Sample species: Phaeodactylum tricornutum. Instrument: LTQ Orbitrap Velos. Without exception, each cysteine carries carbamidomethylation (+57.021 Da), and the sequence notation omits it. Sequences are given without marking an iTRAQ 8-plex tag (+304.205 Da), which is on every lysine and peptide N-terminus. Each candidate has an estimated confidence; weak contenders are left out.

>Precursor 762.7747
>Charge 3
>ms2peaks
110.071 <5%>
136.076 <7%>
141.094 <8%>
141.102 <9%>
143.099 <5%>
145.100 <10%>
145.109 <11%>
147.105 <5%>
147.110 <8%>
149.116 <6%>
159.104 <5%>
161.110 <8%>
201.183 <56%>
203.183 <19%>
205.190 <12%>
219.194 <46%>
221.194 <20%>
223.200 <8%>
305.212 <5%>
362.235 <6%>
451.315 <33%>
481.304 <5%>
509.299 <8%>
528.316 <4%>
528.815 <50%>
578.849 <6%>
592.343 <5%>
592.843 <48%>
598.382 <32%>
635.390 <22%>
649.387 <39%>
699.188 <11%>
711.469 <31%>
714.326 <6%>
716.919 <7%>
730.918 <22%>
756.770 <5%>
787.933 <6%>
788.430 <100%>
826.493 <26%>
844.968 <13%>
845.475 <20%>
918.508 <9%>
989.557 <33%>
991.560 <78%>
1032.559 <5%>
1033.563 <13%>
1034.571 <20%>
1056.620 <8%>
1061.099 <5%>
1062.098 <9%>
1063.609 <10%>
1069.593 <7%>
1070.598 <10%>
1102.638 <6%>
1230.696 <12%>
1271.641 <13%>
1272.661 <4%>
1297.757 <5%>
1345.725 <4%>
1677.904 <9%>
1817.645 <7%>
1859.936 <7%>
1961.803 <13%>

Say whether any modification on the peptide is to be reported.
Modifications to report: none.

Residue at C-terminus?
Lysine, i.e. K.

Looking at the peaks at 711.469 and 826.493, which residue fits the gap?
Taking the difference yields 115.024, in agreement with aspartate (D), residue mass 115.027.

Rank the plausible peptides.
GFKDQIYDIFK
Confidence: very strong, 99%

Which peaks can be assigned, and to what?
Imm-Y (136.08), cleaved tag (305.21), b1 (362.24), y1 (451.32), a2 (481.30), b2 (509.30), b4++ (528.82), b5++ (592.84), y2 (598.38), b6++ (649.39), y3 (711.47), b7++ (730.92), precursor-H2O+++ (756.77), b8++ (788.43), y4 (826.49), b9++ (844.97), b9++ M+1 (845.48), b10++ (918.51), y5 (989.56), b4 (1056.62), y6 (1102.64), y7 (1230.70), b6 (1297.76), y8 (1345.73)

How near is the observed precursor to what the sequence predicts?
The m/z should be 762.7802 in theory, so the error is -7.2 ppm.

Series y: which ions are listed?
y1, y2, y3, y4, y5, y6, y7 and y8.